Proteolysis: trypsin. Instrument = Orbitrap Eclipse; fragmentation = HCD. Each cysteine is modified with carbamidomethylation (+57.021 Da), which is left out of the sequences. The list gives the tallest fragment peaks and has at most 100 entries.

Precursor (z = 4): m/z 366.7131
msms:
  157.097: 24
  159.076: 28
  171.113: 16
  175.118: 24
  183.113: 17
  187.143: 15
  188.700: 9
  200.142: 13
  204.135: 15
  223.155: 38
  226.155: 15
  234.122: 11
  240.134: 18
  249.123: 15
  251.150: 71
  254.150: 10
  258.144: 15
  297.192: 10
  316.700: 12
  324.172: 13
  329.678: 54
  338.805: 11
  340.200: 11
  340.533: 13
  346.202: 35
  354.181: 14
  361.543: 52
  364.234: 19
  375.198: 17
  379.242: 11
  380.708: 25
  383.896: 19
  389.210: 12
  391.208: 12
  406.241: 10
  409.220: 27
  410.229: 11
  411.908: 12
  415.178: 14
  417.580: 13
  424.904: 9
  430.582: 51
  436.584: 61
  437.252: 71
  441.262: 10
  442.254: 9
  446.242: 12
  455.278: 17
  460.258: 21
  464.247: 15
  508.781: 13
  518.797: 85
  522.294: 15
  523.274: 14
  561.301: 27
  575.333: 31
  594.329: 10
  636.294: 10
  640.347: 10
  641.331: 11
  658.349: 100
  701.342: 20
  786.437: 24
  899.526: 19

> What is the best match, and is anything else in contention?
GVGTLHLKPTANQK (0.99)

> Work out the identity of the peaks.
157.097	b2
258.144	y2-NH3
329.678	y6^2+
346.202	y9^3+
364.234	int LHL
379.242	int HLK
383.896	y10^3+
389.210	y3
409.220	int GTLH
417.580	y11^3+
436.584	y12^3+
441.262	y8-H2O^2+
460.258	y4
518.797	y9^2+
561.301	y5
575.333	y10^2+
640.347	y6-H2O
641.331	y6-NH3
658.349	y6
786.437	y7
899.526	y8

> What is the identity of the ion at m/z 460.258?
Peak m/z 460.258 -> y4: the last 4 residues (ANQK), charge 1+.

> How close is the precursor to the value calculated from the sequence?
Calc. m/z 366.7137, error -1.6 ppm.